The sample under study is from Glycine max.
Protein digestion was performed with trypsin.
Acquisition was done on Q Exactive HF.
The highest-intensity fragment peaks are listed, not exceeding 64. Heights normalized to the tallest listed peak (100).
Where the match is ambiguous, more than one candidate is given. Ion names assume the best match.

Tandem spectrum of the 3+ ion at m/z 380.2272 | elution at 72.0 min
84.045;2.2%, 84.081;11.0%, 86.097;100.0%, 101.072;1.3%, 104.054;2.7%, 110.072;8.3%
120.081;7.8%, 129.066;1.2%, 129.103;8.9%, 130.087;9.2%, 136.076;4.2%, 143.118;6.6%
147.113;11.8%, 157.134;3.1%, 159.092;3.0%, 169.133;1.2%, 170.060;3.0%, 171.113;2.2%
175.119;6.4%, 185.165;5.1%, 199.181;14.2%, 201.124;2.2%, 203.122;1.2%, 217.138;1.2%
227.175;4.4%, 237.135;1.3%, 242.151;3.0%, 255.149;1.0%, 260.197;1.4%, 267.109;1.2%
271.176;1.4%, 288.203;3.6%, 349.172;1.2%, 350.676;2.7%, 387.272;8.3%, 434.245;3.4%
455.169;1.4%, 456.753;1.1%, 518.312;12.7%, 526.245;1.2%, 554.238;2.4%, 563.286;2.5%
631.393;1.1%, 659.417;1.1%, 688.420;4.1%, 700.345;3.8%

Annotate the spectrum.
imm. E-H2O = 84.045; imm. K-NH3 = 84.081; imm. L/I = 86.097; imm. M = 104.054; imm. H = 110.072; y1-H2O+ = 129.103; y1-NH3+ = 130.087; y1+ = 147.113; a2+ = 199.181; b2+ = 227.175; internal-VH = 237.135; internal-HE = 267.109; y6++ = 350.676; y4+ = 434.245; internal-HEGM = 455.169; y8++ = 456.753; y5+ = 563.286; y6+ = 700.345

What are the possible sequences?
IILVHEGMVK
Estimated confidence: confident

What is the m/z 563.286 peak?
m/z 563.286 represents y5+, namely the last 5 residues (EGMVK), charge 1+.